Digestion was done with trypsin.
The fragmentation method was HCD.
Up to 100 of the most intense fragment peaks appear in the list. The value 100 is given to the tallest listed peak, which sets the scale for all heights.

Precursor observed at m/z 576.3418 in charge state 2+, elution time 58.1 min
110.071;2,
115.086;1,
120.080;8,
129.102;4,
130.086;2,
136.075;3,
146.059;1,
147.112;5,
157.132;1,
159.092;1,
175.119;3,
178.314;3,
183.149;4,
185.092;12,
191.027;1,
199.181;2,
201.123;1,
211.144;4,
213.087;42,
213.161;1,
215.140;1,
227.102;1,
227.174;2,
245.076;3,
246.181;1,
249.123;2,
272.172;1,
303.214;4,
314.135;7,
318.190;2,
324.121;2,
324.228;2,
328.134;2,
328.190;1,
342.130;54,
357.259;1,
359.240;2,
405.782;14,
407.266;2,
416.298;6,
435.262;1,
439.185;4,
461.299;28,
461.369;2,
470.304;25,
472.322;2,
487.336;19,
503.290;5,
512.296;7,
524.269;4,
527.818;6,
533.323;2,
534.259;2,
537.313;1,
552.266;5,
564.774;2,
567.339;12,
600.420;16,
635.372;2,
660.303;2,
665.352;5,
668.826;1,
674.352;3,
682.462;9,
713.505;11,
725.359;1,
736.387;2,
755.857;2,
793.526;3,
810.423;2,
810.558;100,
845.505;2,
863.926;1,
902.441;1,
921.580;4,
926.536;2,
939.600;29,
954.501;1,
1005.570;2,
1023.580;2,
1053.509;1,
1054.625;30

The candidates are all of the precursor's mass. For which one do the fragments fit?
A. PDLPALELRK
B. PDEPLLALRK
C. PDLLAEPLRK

B, namely PDEPLLALRK.

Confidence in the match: 0.99
Annotation:
  810.558 y7
  342.130 b3
  213.087 b2
  1054.625 y9
  939.600 y8
  461.299 y8-H2O++
  470.304 y8++
  487.336 y4
  600.420 y5
  405.782 y7++
  567.339 precursor-H2O++
  185.092 a2
  713.505 y6
  314.135 a3
  416.298 y3
  527.818 y9++
  665.352 b6
  503.290 b9++
  552.266 b5
  147.112 y1
  303.214 y2
  183.149 internal PL-CO
  211.144 internal PL
  524.269 a5
  439.185 b4
  129.102 y1-H2O
  245.076 internal DE
  793.526 y7-NH3
  1005.570 b9
  199.181 internal LL-CO
  534.259 b5-H2O
  324.121 b3-H2O
  736.387 b7
  227.174 internal LL
  130.086 y1-NH3
  324.228 internal PLL
  227.102 internal EP
  357.259 y6++